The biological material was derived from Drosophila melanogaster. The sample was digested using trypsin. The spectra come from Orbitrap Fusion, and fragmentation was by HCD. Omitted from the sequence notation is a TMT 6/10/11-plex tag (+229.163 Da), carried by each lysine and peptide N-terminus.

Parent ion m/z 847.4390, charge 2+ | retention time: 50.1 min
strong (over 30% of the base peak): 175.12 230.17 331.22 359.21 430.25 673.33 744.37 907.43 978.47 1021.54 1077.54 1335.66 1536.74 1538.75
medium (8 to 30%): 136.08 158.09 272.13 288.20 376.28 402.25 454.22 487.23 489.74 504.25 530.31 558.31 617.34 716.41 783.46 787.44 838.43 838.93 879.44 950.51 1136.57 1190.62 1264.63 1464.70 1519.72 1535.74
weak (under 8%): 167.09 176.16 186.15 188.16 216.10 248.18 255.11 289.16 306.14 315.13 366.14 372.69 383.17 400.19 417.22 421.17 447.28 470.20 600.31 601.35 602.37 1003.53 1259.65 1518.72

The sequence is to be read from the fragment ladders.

For the precursor at m/z 847.4390 in charge state 2+, the neutral mass is 1692.863 Da.

y-ion series, C-terminus onward, starting at 19.018 (water plus a proton):
y1 175.12: +156.10 = R
y2 289.16: +114.04 = N
y3 417.22: +128.06 = Q
y4 504.25: +87.03 = S
y5 617.34: +113.09 = L/I
y6 716.41: +99.07 = V
y7 787.44: +71.03 = A
y8 950.51: +163.07 = Y
y9 1021.54: +71.03 = A
y10 1136.57: +115.03 = D
y11 1264.63: +128.06 = Q
y12 1335.66: +71.03 = A
Step from the last y ion to MH+: 358.21 = E with the terminal +229.16

b series | from N-terminus | start H+ (1.007):
b1 359.21: +358.20 = E with the terminal +229.16
b2 430.25: +71.04 = A
b3 558.31: +128.06 = Q
b4 673.33: +115.02 = D
b5 744.37: +71.04 = A
b6 907.43: +163.06 = Y
b7 978.47: +71.04 = A
b8 1077.54: +99.07 = V
b9 1190.62: +113.08 = L/I

Peptide match EAQDAYAVLSQNR; calc. mass 1692.863 Da. The mass differences alone cannot distinguish L from I.

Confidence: 99%
Labelled peaks:
m/z 175.12: y1
m/z 289.16: y2
m/z 417.22: y3
m/z 504.25: y4
m/z 617.34: y5
m/z 716.41: y6
m/z 787.44: y7
m/z 950.51: y8
m/z 1021.54: y9
m/z 1136.57: y10
m/z 1264.63: y11
m/z 1335.66: y12
m/z 359.21: b1
m/z 430.25: b2
m/z 558.31: b3
m/z 673.33: b4
m/z 744.37: b5
m/z 907.43: b6
m/z 978.47: b7
m/z 1077.54: b8
m/z 1190.62: b9
m/z 158.09: y1-17
m/z 272.13: y2-17
m/z 400.19: y3-17
m/z 487.23: y4-17
m/z 600.31: y5-17
m/z 1003.53: y9-18
m/z 1259.65: b10-18
m/z 331.22: a1
m/z 402.25: a2
m/z 530.31: a3
m/z 879.44: a6
m/z 838.43: precursor-18^2
m/z 838.93: precursor-17^2
m/z 216.10: int. SQ
m/z 306.14: int. AYA
m/z 315.13: int. AQD
m/z 421.17: int. DAYA
m/z 136.08: immonium Y
m/z 230.17: intact tag